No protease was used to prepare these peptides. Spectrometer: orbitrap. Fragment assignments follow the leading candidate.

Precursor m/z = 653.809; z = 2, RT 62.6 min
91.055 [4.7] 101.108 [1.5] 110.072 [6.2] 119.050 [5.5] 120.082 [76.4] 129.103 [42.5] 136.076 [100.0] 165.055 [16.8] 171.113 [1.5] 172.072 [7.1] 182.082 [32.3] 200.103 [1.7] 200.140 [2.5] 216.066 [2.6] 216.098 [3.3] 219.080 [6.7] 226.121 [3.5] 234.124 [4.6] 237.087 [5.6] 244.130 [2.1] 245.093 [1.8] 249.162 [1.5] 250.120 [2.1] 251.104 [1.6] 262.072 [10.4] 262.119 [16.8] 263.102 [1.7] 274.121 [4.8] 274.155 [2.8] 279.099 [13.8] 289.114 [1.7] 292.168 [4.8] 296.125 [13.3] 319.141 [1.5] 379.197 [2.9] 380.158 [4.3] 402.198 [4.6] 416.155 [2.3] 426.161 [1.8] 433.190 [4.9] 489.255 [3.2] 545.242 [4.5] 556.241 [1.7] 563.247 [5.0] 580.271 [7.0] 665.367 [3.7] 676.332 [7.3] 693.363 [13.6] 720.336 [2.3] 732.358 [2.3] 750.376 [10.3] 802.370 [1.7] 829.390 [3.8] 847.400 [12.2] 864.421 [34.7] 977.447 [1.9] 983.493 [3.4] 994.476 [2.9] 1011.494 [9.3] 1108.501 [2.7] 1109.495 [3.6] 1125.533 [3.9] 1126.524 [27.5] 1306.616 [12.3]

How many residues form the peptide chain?
The peptide has 11 residues.

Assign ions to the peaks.
101.108 is a1; 120.082 is imm F; 136.076 is imm Y; 171.113 is internal LG; 172.072 is internal GN; 182.082 is y1; 234.124 is internal NF-CO; 251.104 is internal YS; 262.119 is internal NF; 274.155 is b2-H2O; 279.099 is y2-NH3; 289.114 is internal SSN; 292.168 is b2; 296.125 is y2; 319.141 is internal GNF; 379.197 is b3; 402.198 is internal SSNL; 426.161 is y3-NH3; 563.247 is b5-NH3; 580.271 is b5; 665.367 is a6; 676.332 is b6-NH3; 693.363 is b6; 732.358 is b7-H2O; 750.376 is b7; 847.400 is b8-NH3; 864.421 is b8; 983.493 is a9; 994.476 is b9-NH3; 1011.494 is b9; 1108.501 is b10-NH3; 1109.495 is b10-NH3 M+1; 1125.533 is b10; 1306.616 is precursor

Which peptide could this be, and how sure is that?
KYSSNLGNFNY (confidence 99%)

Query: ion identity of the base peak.
m/z 136.076: imm Y, the immonium ion of tyrosine.

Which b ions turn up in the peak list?
b2, b3, b5, b6, b7, b8, b9 and b10.